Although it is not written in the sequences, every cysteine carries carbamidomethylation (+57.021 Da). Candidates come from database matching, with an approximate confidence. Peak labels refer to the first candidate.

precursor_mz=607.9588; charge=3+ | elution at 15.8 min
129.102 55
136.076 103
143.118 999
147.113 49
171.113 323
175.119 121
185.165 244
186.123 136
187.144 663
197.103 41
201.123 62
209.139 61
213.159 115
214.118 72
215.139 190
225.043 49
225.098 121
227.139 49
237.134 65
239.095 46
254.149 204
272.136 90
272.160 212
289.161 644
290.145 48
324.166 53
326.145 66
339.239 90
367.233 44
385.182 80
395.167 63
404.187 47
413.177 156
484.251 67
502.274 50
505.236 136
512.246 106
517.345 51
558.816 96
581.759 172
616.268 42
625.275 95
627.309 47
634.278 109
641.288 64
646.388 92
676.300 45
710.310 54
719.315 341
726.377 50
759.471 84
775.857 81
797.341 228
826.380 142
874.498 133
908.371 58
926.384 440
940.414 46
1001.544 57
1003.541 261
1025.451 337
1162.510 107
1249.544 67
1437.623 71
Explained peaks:
136.08,imm(Y)
143.12,a2
171.11,b2
175.12,y1
187.14,int IT-CO
197.10,int SH-CO
201.12,int IS
209.14,int HV-CO
215.14,int IT
225.10,int SH
237.13,int HV
254.15,b3-H2O
272.14,y2-NH3
272.16,b3
289.16,y2
324.17,int SHV
326.15,int TSH
367.23,b4-H2O
404.19,y3
413.18,int STSH
505.24,y4
581.76,y9++
616.27,y5-H2O
625.28,y10++
634.28,y5
710.31,y12-H2O++
719.32,y12++
775.86,y13++
797.34,y6
826.38,y14++
908.37,y7-H2O
926.38,y7
1025.45,y8
1162.51,y9
1249.54,y10
1437.62,y12
Candidates: {"GITISTSHVEYETDNR": "near certain"}
Mods: none
Formula: C76H120N22O30
Precursor mass error: +0.3 ppm
Matched intensity: 74%
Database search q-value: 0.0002
Source protein: Elongation factor Tu (tuf, A3DJ00)
Position in protein: 60-75
Taxon: Acetivibrio thermocellus
Observed mass: 1820.855 Da
Order not shown by the fragments: G1-I2, S5-T6

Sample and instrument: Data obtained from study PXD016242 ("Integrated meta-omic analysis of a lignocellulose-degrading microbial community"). Cells separated from substrate by centrifugation, bead-beating lysis, SDS-PAGE with each lane cut into 16 slices, in-gel trypsin digestion, C18 desalting; nanoLC-MS/MS on Q Exactive, 90 min gradient, data-dependent top-10, label-free quantification. Sample details: organism: SEM1b microbial consortium (Ruminiclostridium thermocellum, Coprothermobacter proteolyticus, Methanothermobacter thermautotrophicus and others); material: cells from culture; medium: spruce cellulose medium; time: 13 h. Proteolysis: trypsin. The peptide ions were fragmented by HCD; the mass spectrometer was Q Exactive.